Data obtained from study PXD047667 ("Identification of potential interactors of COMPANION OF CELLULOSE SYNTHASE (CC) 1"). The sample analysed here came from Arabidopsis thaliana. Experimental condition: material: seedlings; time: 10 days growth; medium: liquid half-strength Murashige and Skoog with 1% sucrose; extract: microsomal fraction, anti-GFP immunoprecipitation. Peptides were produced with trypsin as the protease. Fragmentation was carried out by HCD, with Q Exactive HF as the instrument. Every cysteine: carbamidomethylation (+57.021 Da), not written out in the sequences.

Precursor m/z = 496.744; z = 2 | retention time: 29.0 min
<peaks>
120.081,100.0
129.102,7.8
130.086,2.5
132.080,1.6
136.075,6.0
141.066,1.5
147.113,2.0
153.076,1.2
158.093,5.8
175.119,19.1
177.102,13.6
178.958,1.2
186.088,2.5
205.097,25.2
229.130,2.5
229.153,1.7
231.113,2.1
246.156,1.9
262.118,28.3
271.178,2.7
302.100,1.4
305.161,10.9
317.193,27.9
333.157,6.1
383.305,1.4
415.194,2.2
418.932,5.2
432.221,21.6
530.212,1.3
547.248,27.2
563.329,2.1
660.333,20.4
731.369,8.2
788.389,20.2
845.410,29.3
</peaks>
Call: FGGAIDDAAR (secure)
Modified residues: none; Molecular formula: C42H65N13O15; Calculated monoisotopic mass: 991.4723 Da; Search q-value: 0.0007
Annotated peaks: 120.081 is immonium F | 158.093 is y1-NH3 | 175.119 is y1 | 177.102 is a2 | 186.088 is internal GGA | 205.097 is b2 | 229.130 is y2-NH3 | 246.156 is y2 | 262.118 is b3 | 302.100 is internal DDA | 305.161 is a4 | 317.193 is y3 | 333.157 is b4 | 415.194 is y4-NH3 | 432.221 is y4 | 547.248 is y5 | 660.333 is y6 | 731.369 is y7 | 788.389 is y8 | 845.410 is y9